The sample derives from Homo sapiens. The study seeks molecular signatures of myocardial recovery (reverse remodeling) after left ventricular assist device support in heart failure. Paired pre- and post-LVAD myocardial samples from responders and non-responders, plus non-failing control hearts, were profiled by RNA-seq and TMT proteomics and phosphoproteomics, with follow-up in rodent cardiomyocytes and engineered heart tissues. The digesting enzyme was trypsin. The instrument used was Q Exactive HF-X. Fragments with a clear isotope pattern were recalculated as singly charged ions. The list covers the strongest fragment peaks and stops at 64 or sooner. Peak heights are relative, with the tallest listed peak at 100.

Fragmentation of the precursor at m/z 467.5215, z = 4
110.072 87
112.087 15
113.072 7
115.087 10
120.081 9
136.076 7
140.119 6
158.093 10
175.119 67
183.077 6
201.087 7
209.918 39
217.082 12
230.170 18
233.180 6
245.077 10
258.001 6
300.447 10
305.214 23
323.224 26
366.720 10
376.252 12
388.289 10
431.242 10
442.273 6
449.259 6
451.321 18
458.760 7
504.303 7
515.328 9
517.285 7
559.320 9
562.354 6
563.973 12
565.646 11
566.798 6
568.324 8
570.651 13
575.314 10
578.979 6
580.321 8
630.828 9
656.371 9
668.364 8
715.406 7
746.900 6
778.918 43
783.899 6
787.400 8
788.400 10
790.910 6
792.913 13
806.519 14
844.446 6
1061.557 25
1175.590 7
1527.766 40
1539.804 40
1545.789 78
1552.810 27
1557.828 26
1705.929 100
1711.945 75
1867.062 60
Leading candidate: [TMTpro]-ARAEEAEAQK[TMTpro]R
Confidence: 0.99
PTMs: a TMTpro tag on the N-terminus and a TMTpro tag on K10
Chemical formula: C66[13C]14H137N21[15N]4O25
Monoisotopic mass: 1866.0569 Da
Error: +0.0 ppm
Intensity explained: 26%
Bonds covered: 8 of 10
From protein: Plectin (PLEC, Q15149)
Residues: 1617-1627
Taxon: Homo sapiens
Fragment ions:
175.119 y_1
806.519 y_4
568.324 y_7++
668.364 y_9++
376.252 b_1
366.720 b_4++
431.242 b_5++
1061.557 b_7
566.798 b_8++
630.828 b_9++
158.093 y_1-NH3
559.320 y_7-H2O++
515.328 b_2-NH3
715.406 b_4-NH3
844.446 b_5-NH3
1867.062 prec
112.087 R-NH3 immonium
305.214 cleaved tag